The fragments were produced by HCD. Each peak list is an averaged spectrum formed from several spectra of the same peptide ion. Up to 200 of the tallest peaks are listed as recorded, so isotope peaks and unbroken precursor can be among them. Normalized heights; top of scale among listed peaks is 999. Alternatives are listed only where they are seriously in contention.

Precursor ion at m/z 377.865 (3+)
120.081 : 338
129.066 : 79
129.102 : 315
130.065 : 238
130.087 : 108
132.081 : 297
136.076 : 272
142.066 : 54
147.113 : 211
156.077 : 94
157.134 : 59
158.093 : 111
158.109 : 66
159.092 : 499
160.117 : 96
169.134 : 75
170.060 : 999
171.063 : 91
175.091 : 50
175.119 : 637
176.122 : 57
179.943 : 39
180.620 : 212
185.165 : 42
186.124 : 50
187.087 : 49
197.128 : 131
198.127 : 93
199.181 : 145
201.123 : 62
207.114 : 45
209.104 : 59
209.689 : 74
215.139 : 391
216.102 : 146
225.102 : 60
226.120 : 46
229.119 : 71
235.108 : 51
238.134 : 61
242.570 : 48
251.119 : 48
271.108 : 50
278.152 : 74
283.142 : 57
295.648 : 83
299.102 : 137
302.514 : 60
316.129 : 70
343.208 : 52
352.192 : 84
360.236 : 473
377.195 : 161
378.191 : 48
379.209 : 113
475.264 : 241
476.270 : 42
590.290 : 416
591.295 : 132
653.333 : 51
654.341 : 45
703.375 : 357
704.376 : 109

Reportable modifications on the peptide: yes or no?
Modifications to report: none.

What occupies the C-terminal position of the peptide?
That is arginine (R).

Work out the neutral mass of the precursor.
Result 1130.573 Da; calc: (m/z − 1.00728) × 3.

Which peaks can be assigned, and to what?
y1 (175.119), y3 (360.236), y3++ (180.620), y4 (475.264), y4++ (238.134), y5 (590.290), y5++ (295.648), y6 (703.375), y6++ (352.192), b2 (316.129), y1-NH3 (158.093), y3-NH3 (343.208), imm W (159.092), y1 isotope (176.122), y4 isotope (476.270), y5 isotope (591.295), y6 isotope (704.376)

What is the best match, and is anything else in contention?
WEILDDGKR [99%]

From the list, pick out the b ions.
b2.

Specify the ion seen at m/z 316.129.
m/z 316.129 is assigned as b2, that is, the first 2 residues (WE), charge 1+.

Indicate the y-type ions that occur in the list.
y1, y3, y4, y5 and y6.